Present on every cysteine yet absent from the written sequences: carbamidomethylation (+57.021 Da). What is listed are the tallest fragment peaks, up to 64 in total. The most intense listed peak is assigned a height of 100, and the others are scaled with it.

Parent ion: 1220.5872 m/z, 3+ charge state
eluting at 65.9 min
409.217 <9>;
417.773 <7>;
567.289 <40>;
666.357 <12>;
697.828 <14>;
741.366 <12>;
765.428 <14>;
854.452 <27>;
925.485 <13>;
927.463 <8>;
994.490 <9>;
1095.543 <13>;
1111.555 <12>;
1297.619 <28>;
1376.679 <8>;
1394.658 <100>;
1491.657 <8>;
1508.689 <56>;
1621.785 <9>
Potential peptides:
1) TFHQNLIAGEWVGGDDIANINPSDTNDVVGTYAR (confidence 90%)
Chemical formula: C159H239N45O55 | Calculated monoisotopic mass: 3658.7288 Da | Protein match: Aldehyde dehydrogenase family protein (BruAb1_0205, Q57FH0) | Location: 2-35 | Neutral mass: 3658.740 Da | Stretches of unproven order: T1-L6, G9-E10, V12-N19, P22-D24, N26-D27, G30-T31, Y32-R34
Identified fragments:
409.217 <9> (y3);
417.773 <7> (?);
567.289 <40> (y5);
666.357 <12> (y6);
697.828 <14> (y13 2+);
741.366 <12> (b6);
765.428 <14> (y7);
854.452 <27> (b7);
925.485 <13> (b8);
927.463 <8> (?);
994.490 <9> (y9);
1095.543 <13> (y10);
1111.555 <12> (b10);
1297.619 <28> (b11);
1376.679 <8> (?);
1394.658 <100> (y13);
1491.657 <8> (y14-NH3);
1508.689 <56> (y14);
1621.785 <9> (y15)

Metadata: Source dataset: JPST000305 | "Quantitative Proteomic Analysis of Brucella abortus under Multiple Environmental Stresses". This one is from Brucella abortus. Conditions of this sample: strain: 104-M; material: cells. The digest was prepared with trypsin. The mass spectrometer used for acquisition was Q Exactive.